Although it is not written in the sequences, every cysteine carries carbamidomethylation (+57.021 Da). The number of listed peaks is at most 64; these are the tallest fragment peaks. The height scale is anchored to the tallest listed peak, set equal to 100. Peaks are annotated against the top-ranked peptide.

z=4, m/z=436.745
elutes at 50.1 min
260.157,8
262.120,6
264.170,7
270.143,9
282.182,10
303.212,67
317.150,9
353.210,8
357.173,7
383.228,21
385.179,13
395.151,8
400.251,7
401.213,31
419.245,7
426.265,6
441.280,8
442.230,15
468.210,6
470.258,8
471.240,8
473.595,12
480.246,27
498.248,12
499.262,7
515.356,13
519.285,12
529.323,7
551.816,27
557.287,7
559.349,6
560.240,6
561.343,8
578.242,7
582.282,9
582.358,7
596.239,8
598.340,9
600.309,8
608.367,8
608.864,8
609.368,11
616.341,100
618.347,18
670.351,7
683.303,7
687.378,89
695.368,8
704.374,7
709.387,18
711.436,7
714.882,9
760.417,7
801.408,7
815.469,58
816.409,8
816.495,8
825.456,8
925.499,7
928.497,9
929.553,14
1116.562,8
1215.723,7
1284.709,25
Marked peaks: internal APT at 270.14 | y2+ at 303.21 | y3-NH3+ at 401.21 | b4+ at 442.23 | y4+ at 519.29 | y10++ at 551.82 | y5-H2O+ at 598.34 | y11++ at 608.37 | y11++ 13C at 608.86 | y11++ 13C2 at 609.37 | y5+ at 616.34 | y6-NH3+ at 670.35 | y6+ at 687.38 | y13++ at 709.39 | y7+ at 815.47 | b8+ at 816.41 | y11+ at 1215.72 | y12-H2O+ at 1284.71
What it could be:
1. VNLDSLSSLKAPTDKR (0.99)
Modified residues: none | Monoisotopic mass: 1742.9527 Da | Matched intensity: 55% | Protein: Lipoprotein (SAMN05444388_101765, A0A1M5H9Y4) | Taxon: Flavobacterium johnsoniae | Observed mass: 1742.951 Da | Residues the ladder does not order: V1-L3, T13-D14, K15-R16

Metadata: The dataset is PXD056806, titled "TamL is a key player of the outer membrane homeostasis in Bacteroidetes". Biological source: Flavobacterium johnsoniae. The sample: medium: CYE medium. enzyme=trypsin. MS instrument: timsTOF Pro.